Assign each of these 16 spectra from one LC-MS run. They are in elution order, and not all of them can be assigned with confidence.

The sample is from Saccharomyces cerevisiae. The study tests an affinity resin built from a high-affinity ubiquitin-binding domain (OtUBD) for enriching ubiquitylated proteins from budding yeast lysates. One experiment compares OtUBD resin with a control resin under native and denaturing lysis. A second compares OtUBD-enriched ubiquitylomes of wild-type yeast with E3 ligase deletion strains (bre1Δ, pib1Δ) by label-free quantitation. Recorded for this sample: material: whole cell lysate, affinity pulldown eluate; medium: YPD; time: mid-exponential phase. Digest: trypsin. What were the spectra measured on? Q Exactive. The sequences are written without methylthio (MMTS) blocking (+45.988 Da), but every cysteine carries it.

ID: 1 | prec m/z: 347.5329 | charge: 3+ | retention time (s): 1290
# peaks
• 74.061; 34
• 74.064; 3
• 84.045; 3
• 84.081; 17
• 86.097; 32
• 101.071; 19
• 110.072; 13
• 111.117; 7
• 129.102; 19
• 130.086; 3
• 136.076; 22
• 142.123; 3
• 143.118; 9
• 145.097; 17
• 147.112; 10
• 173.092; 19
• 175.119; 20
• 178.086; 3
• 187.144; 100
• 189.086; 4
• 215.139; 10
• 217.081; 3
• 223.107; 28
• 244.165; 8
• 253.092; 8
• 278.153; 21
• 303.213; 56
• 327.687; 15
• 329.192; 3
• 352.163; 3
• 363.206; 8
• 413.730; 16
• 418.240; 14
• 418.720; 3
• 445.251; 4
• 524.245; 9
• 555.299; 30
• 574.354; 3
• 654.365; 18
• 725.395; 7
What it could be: unassigned

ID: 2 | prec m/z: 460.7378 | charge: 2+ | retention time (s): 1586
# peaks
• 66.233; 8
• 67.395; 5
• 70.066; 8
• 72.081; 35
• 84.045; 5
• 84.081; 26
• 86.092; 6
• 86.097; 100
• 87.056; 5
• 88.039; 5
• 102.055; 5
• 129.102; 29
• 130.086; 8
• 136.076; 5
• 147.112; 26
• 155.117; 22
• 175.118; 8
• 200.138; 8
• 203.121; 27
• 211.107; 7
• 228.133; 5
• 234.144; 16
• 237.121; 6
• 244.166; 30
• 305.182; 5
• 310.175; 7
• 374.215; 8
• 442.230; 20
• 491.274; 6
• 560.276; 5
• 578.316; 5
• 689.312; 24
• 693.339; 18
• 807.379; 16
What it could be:
* LNDSSASVK - 95%
Fragment annotation: 72.081 (V immonium); 84.081 (K-NH3 immonium); 86.097 (L/I immonium); 87.056 (N immonium); 88.039 (D immonium); 129.102 (y1-H2O); 130.086 (y1-NH3); 147.112 (y1); 200.138 (a2); 211.107 (b2-NH3); 228.133 (b2); 491.274 (y5); 578.316 (y6); 693.339 (y7); 807.379 (y8)

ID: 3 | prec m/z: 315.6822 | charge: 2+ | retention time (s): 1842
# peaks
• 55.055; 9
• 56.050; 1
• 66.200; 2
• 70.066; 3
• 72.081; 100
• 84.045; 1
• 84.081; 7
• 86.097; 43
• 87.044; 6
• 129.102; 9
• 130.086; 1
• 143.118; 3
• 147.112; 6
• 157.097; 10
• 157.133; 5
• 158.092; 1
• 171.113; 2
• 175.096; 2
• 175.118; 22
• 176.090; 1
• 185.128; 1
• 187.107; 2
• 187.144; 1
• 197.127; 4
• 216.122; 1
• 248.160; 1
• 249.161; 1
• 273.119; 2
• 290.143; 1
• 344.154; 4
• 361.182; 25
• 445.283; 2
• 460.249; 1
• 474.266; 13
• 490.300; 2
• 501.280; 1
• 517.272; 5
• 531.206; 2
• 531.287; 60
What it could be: none found

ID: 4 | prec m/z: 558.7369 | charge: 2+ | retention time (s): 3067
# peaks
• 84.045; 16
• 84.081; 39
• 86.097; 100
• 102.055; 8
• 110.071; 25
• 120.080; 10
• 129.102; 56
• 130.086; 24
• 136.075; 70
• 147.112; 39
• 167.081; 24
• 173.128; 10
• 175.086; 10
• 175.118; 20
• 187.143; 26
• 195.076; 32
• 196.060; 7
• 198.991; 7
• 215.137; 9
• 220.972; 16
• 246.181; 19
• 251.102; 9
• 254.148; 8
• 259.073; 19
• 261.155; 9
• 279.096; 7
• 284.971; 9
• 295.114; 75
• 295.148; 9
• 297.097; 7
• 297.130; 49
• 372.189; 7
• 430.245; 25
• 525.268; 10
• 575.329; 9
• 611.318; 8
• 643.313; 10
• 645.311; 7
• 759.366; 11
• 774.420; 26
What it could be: no reliable match

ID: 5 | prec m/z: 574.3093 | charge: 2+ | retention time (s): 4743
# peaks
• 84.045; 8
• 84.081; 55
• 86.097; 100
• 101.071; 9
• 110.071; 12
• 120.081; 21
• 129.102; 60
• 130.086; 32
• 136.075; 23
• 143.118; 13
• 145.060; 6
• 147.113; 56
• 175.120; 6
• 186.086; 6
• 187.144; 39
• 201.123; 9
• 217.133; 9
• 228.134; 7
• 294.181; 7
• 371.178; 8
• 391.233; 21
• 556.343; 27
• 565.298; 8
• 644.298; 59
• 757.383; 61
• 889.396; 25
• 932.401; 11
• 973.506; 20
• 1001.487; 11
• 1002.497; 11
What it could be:
* GISRDDLPFK - 90%
Fragment annotation: 84.081 (K-NH3 immonium); 86.097 (L/I immonium); 120.081 (F immonium); 129.102 (y1-H2O); 130.086 (y1-NH3); 143.118 (a2); 147.113 (y1); 201.123 (int(IS)); 294.181 (y2); 391.233 (y3); 565.298 (precursor-H2O²⁺); 644.298 (b6); 757.383 (b7)

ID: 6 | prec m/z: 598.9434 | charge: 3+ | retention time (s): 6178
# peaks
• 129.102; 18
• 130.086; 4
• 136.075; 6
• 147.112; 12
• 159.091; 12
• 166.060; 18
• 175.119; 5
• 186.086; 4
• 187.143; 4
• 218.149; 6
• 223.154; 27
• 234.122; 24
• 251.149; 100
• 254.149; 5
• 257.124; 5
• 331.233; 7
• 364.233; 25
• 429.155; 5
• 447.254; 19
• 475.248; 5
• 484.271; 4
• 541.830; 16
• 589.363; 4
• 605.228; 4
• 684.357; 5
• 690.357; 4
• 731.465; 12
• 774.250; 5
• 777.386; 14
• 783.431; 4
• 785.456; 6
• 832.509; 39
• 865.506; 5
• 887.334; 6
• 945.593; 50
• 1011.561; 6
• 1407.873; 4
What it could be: none found

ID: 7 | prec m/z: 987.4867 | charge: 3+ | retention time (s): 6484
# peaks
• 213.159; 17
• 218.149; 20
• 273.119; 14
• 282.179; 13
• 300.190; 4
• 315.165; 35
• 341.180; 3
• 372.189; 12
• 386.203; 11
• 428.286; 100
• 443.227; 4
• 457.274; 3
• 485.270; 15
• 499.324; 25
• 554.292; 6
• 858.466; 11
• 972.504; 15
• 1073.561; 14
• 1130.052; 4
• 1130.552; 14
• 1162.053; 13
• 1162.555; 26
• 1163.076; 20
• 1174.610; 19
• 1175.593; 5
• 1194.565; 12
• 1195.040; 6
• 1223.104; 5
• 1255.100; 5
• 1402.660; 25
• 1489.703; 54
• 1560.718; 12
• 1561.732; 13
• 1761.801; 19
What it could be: none found

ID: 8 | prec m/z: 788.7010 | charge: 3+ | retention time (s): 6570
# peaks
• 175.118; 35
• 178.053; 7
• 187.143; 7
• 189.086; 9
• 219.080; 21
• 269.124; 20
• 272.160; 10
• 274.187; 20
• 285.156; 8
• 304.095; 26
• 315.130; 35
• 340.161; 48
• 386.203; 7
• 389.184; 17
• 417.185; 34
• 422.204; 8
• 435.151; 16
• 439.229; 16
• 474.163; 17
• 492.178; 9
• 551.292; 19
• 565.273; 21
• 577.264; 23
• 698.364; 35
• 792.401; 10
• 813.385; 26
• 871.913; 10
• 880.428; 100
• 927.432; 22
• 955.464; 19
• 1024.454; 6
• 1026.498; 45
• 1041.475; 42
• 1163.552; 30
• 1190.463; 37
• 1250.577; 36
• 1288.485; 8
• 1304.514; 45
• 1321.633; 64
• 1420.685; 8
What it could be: no confident match

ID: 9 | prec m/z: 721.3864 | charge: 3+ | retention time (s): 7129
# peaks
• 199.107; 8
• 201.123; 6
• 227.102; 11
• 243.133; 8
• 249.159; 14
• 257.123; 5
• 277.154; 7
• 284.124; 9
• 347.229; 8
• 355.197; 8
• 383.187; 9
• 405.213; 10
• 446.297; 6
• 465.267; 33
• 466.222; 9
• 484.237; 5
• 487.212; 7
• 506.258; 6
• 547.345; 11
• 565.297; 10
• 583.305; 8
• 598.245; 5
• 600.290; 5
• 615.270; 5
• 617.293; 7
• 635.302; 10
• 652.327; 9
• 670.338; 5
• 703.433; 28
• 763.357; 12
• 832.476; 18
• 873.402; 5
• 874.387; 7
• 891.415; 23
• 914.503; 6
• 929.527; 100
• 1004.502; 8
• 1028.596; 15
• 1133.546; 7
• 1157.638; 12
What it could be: unknown

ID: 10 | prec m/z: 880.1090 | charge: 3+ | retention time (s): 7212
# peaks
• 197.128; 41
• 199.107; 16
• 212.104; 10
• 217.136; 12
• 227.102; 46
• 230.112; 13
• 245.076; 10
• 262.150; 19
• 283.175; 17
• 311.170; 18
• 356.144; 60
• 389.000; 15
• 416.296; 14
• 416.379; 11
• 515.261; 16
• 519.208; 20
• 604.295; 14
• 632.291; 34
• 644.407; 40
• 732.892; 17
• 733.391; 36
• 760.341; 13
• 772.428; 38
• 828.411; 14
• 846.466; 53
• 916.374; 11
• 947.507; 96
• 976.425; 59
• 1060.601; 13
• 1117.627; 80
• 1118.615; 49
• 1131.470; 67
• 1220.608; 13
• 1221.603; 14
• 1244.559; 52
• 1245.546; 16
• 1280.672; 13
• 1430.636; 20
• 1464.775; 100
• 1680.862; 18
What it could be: not identified

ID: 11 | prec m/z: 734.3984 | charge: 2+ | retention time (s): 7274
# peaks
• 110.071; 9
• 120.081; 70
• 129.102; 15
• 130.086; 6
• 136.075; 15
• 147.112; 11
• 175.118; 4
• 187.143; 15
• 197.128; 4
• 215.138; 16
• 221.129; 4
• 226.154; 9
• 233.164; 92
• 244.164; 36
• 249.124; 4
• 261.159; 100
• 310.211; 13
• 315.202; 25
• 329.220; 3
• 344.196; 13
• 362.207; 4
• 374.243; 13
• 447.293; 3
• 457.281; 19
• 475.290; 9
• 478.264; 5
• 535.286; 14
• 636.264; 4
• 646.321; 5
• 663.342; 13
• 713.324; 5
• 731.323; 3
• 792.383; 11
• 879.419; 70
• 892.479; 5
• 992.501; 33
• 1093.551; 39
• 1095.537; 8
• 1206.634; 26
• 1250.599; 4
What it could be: unknown

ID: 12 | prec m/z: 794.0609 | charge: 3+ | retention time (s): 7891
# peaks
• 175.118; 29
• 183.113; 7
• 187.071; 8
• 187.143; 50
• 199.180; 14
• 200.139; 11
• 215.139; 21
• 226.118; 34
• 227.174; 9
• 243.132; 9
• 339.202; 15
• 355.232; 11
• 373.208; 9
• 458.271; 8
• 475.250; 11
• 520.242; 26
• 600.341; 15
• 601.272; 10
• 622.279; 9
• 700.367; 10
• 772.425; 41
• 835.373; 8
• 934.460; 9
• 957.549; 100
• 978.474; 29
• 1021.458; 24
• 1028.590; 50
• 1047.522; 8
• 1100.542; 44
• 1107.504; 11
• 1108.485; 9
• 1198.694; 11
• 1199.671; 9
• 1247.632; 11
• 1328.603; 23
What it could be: none found

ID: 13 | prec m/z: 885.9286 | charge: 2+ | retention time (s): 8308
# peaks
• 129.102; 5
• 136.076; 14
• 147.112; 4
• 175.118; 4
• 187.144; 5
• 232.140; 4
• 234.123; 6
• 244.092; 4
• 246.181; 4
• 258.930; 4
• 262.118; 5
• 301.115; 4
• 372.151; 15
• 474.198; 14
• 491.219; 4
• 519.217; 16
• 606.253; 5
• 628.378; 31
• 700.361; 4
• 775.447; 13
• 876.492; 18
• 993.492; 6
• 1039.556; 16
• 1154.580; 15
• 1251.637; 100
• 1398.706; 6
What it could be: unassigned

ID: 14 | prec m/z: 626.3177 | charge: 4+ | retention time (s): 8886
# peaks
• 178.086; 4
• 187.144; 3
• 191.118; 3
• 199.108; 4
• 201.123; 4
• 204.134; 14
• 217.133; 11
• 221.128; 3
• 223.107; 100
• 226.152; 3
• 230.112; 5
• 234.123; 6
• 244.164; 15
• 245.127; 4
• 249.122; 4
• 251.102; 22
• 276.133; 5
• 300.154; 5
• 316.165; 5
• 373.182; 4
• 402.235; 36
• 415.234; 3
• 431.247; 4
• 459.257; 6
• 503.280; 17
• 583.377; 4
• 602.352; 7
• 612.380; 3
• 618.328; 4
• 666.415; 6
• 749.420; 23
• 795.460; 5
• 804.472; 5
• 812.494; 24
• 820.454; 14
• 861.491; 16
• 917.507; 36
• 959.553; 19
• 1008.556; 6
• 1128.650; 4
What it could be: no peptide assigned

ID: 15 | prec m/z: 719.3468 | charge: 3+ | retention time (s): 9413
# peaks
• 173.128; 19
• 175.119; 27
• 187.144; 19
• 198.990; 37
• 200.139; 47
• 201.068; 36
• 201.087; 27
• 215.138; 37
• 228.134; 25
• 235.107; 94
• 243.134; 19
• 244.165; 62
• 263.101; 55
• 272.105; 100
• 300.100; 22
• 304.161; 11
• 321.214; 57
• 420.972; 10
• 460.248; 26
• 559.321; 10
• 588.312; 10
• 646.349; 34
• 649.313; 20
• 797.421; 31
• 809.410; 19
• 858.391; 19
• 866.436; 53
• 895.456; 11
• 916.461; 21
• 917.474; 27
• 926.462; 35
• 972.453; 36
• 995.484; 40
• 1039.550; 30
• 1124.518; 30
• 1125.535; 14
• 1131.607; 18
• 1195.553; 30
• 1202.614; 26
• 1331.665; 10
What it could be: unassigned

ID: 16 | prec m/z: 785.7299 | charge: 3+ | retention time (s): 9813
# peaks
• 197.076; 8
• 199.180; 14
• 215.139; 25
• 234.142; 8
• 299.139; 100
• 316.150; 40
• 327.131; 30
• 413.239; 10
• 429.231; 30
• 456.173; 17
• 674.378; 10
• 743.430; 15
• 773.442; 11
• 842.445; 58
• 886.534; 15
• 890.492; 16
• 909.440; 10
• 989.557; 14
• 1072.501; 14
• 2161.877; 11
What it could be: unassigned